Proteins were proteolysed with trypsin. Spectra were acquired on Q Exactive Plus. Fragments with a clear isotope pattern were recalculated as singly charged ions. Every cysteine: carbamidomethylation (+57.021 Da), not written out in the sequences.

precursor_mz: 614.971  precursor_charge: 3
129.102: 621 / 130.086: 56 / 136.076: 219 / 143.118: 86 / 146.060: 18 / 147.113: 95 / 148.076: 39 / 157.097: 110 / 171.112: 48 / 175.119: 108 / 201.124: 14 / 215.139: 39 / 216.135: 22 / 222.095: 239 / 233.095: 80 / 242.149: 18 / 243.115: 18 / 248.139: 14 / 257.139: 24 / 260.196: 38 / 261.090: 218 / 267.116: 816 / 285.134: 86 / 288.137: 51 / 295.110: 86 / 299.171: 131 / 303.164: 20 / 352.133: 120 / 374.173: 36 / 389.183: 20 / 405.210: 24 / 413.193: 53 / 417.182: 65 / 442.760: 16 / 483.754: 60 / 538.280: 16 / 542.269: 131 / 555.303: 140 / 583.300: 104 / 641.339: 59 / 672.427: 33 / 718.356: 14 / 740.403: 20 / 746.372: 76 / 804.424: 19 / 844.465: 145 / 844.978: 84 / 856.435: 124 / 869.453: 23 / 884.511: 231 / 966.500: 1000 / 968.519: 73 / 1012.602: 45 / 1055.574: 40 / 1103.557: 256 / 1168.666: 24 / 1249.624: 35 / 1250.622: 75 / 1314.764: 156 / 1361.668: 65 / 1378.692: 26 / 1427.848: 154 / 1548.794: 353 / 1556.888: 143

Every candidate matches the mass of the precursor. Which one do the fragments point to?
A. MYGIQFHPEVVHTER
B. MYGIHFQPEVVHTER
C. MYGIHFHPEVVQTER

(A)
The b and y ions that match come to 15 for A, 13 for B and 7 for C.

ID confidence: 0.99
Matched peaks:
imm. Y: 136.076
int(GI-CO): 143.118
int(GI): 171.112
y1: 175.119
int(IQ): 242.149
int(FH-CO): 257.139
a2: 267.116
int(FH): 285.134
b2: 295.110
int(GIQ): 299.171
b3: 352.133
y3: 405.210
int(QFH): 413.193
y8^2+: 483.754
y4: 542.269
y5: 641.339
y6: 740.403
y14^2+: 856.435
y7: 869.453
y8: 966.500
y9: 1103.557
y10: 1250.622
y11-NH3: 1361.668
y11: 1378.692
y13: 1548.794